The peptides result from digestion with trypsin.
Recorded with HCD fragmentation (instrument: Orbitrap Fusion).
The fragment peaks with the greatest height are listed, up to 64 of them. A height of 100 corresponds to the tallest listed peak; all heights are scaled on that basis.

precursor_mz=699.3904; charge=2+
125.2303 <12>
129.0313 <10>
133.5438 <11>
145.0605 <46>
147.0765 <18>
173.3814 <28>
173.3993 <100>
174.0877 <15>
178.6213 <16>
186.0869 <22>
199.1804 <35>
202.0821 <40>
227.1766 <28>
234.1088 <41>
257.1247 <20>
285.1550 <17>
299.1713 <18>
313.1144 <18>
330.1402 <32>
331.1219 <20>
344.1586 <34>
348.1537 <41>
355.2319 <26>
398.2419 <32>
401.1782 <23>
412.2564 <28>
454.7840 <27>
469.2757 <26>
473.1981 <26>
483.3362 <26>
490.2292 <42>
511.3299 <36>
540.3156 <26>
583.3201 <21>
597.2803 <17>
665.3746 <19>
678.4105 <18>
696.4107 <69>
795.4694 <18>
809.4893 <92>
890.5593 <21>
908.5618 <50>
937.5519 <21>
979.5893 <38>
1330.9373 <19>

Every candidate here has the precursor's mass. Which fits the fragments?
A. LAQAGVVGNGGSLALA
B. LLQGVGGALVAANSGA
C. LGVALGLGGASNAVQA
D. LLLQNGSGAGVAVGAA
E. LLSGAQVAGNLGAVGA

B = LLQGVGGALVAANSGA. Number of matched b and y ions: 2 for A, 12 for B, 2 for C, 1 for D and 2 for E.

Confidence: near certain, 99%
Annotated peaks: 145.0605 is internal SG, 147.0765 is y2, 174.0877 is internal NS-CO, 186.0869 is internal QG, 199.1804 is a2, 202.0821 is internal NS, 227.1766 is b2, 234.1088 is y3, 257.1247 is internal AAN, 285.1550 is internal QGV, 299.1713 is internal LQG, 330.1402 is y4-H2O, 331.1219 is y4-NH3, 344.1586 is internal AANS, 348.1537 is y4, 355.2319 is b3, 398.2419 is internal LQGV, 401.1782 is y5-H2O, 412.2564 is b4, 473.1981 is y6-NH3, 490.2292 is y6, 511.3299 is b5, 696.4107 is b8, 809.4893 is b9, 890.5593 is b10-H2O, 908.5618 is b10, 979.5893 is b11